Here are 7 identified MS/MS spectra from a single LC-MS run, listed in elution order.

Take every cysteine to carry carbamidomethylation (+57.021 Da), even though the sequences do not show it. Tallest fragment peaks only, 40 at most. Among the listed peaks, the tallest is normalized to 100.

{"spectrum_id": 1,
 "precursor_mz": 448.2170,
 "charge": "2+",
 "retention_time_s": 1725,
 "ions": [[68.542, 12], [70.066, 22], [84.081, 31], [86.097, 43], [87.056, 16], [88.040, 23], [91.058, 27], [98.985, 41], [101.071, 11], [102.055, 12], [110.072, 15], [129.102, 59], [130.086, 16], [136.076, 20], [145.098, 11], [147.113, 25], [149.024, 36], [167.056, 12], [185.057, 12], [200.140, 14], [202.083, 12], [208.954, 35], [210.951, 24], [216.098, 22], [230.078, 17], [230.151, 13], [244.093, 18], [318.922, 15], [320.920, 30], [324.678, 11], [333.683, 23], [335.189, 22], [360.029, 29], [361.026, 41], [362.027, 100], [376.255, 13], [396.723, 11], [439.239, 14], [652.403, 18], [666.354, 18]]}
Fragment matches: 147.113 [y1], 666.354 [y6], 333.683 [y6++], 230.078 [b2], 129.102 [y1-H2O], 130.086 [y1-NH3], 324.678 [y6-H2O++], 87.056 [a1], 202.083 [a2], 70.066 [imm(P)], 84.081 [imm(K-NH3)], 86.097 [imm(L/I)], 88.040 [imm(D)], 110.072 [imm(H)]
Candidate: NDPLDGHK (confidence 0.85)

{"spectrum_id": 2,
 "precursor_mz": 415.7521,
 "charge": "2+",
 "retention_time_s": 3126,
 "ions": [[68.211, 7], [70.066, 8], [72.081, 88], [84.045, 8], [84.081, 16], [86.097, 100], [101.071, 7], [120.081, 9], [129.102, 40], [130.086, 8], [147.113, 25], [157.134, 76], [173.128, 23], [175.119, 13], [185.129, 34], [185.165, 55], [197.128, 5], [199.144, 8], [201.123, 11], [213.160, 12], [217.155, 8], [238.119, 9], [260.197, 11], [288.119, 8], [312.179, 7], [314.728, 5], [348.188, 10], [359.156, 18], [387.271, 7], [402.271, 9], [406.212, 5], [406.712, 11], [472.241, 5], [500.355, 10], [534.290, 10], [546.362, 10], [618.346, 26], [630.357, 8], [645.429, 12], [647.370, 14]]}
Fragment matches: 147.113 [y1], 260.197 [y2], 402.271 [y4], 618.346 [y6], 213.160 [b2], 129.102 [y1-H2O], 130.086 [y1-NH3], 185.165 [a2], 157.134 [internal AI-CO], 185.129 [internal AI], 288.119 [internal TDA], 359.156 [internal TDAA], 72.081 [imm(V)], 84.081 [imm(K-NH3)], 86.097 [imm(L/I)]
Candidate: VLTDAAIK (confidence 0.99)

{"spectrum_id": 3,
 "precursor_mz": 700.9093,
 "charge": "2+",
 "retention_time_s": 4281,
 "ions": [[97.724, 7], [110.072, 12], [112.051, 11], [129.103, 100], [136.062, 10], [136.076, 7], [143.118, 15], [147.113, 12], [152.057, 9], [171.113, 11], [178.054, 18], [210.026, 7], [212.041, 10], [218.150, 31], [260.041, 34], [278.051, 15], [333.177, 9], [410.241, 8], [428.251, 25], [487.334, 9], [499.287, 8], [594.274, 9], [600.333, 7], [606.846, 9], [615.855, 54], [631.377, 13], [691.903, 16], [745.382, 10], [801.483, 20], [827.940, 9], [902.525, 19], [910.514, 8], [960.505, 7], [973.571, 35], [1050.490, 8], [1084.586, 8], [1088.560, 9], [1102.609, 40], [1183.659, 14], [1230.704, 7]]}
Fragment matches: 147.113 [y1], 218.150 [y2], 333.177 [y3], 631.377 [y6], 801.483 [y8], 902.525 [y9], 973.571 [y10], 1102.609 [y11], 1230.704 [y12], 615.855 [y12++], 171.113 [b2], 428.251 [b4], 499.287 [b5], 600.333 [b6], 1183.659 [b12], 129.103 [y1-H2O], 606.846 [y12-H2O++], 410.241 [b4-H2O], 143.118 [a2], 691.903 [precursor-H2O++]
Candidate: AVKEATGLGLKDAK (confidence 0.99)

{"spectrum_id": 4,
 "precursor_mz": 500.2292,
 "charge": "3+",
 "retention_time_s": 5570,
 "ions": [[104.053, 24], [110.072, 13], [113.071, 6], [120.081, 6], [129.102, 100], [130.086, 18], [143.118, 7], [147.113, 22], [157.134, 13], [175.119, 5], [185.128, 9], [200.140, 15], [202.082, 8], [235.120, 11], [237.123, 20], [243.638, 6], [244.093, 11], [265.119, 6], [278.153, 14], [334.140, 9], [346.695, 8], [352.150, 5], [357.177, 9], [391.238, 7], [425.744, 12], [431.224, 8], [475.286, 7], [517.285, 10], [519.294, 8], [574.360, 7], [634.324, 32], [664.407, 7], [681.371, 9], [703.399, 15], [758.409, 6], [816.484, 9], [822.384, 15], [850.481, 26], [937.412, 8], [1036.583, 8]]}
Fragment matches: 147.113 [y1], 278.153 [y2], 391.238 [y3], 519.294 [y4], 634.324 [y5], 822.384 [y7], 937.412 [y8], 431.224 [b4], 129.102 [y1-H2O], 130.086 [y1-NH3], 357.177 [internal DQL], 104.053 [imm(M)]
Candidate: TKSNMDGMDQLMK (confidence 0.99)

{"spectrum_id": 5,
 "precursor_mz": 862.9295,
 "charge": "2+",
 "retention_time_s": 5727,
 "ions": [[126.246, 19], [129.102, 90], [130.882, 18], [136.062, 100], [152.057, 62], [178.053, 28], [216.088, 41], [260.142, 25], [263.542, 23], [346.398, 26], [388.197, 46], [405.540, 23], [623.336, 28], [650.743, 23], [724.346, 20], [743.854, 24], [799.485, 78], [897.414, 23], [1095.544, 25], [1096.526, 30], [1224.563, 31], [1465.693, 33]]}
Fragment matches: 623.336 [y5], 1095.544 [y9], 1224.563 [y10], 1465.693 [y12], 260.142 [b2], 388.197 [b3], 129.102 [y1-H2O], 724.346 [y12-H2O++]
Candidate: MKQLESEQQFESLK (confidence 0.90)

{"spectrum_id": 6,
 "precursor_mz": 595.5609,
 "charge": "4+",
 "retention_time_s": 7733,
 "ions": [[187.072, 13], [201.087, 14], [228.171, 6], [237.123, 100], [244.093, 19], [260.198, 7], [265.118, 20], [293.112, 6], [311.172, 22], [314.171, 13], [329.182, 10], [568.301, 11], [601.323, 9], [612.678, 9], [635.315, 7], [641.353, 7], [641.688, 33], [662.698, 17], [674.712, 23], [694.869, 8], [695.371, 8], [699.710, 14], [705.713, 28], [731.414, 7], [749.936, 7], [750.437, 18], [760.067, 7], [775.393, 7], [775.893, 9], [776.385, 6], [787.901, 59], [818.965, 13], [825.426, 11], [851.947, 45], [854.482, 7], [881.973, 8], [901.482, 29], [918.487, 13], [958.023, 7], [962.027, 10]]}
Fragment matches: 635.315 [y5], 694.869 [y12++], 787.901 [y14++], 851.947 [y15++], 568.301 [y15+++], 901.482 [y16++], 601.323 [y16+++], 958.023 [y17++], 662.698 [y18+++], 705.713 [y19+++], 760.067 [y20+++], 265.118 [b2], 237.123 [a2], 187.072 [internal GE], 201.087 [internal EA], 228.171 [internal VK], 244.093 [internal EN], 293.112 [internal YE], 314.171 [internal EAI], 695.371 [y12++ 13C]
Candidate: TYEAIVKGENISRPSVPESFR (confidence 0.90)

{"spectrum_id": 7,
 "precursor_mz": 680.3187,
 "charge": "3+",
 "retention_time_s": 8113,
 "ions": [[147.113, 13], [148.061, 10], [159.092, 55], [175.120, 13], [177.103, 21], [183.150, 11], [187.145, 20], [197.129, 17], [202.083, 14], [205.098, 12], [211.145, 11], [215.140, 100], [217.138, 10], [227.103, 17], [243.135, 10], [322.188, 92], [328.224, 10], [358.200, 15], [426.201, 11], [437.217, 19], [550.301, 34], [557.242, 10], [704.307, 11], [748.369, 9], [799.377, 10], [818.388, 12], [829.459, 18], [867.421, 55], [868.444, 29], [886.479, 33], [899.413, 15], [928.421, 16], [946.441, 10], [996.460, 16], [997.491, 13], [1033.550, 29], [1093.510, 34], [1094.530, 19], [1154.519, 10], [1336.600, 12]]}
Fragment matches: 175.120 [y1], 322.188 [y2], 437.217 [y3], 550.301 [y4], 867.421 [y6], 996.460 [y7], 1093.510 [y8], 1336.600 [y10], 243.135 [b2], 946.441 [b8], 426.201 [b4-H2O], 557.242 [b5-H2O], 799.377 [b7-H2O], 928.421 [b8-H2O], 1154.519 [b10-H2O], 215.140 [a2], 202.083 [internal SN], 227.103 [internal EP], 159.092 [imm(W)]
Candidate: EISNMKNEPEWMLDFR (confidence 0.99)

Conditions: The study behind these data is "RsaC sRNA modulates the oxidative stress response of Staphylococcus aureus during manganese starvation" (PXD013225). The sample is from Staphylococcus aureus. Sample conditions: material: cytoplasmic proteins; method: label-free nanoLC-MS/MS. The digesting enzyme was trypsin.